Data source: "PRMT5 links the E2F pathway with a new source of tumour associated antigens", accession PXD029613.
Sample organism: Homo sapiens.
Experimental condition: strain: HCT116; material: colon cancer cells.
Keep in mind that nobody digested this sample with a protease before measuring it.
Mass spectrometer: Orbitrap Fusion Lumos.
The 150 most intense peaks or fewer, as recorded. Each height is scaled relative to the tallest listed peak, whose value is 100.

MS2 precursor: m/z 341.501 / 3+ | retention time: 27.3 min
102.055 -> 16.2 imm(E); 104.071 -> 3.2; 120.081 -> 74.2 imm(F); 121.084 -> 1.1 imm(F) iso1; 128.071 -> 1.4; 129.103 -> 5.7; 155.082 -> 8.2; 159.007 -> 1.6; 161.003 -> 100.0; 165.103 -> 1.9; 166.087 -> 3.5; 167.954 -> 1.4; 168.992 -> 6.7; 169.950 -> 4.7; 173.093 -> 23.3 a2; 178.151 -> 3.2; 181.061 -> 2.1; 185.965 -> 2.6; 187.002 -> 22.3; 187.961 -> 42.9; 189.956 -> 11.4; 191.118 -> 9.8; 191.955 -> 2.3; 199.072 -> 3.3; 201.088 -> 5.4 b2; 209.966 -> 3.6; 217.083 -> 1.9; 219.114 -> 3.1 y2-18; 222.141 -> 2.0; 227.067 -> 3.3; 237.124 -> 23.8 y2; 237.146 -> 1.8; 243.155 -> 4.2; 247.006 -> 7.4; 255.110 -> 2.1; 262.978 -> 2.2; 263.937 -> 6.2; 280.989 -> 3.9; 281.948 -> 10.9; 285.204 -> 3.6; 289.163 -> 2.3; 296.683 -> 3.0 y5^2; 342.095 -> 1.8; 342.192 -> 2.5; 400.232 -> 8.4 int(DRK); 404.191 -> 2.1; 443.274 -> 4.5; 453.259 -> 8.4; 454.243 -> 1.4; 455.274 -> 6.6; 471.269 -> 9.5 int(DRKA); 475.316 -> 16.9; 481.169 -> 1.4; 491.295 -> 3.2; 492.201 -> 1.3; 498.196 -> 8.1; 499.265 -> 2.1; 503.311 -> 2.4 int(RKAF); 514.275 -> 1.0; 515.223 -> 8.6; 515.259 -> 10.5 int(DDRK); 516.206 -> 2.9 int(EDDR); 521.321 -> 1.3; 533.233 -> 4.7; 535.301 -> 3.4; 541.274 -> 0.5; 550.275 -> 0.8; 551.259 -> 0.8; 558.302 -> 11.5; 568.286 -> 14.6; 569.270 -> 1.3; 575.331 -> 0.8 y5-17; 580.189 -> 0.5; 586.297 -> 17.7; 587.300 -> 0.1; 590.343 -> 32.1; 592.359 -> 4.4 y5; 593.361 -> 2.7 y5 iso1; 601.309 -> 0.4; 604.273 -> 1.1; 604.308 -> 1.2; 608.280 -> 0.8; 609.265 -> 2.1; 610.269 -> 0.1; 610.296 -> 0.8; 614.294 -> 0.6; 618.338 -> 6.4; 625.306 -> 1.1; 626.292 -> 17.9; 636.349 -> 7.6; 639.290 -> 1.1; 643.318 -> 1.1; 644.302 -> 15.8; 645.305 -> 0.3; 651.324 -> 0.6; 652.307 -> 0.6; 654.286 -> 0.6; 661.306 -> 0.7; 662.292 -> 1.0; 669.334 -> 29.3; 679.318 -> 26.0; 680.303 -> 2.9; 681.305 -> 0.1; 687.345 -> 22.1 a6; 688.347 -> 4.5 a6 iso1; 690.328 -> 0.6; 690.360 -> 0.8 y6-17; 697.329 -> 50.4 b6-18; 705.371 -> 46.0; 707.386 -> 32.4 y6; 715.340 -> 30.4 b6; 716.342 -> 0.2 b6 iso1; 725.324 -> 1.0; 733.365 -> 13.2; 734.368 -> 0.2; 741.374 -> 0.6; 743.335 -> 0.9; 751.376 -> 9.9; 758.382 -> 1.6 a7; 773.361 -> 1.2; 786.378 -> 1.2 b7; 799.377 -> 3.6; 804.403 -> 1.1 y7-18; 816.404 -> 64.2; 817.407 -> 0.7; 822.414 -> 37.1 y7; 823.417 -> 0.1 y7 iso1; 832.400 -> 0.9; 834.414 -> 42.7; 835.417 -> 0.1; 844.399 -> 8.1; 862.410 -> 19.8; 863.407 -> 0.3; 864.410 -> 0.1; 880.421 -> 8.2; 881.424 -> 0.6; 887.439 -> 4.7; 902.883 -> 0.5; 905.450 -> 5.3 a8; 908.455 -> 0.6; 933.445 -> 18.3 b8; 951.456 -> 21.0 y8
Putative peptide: AEDDRKAFA (confidence 0.99)
Formula: C43H67N13O16 | Matched intensity: 34% | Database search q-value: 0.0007 | Protein: Uncharacterized protein KIAA1671 (KIAA1671, Q9BY89) | Residues: 1325-1333 | Organism: Homo sapiens | Observed mass: 1021.481 Da | Order not shown by the fragments: R5-K6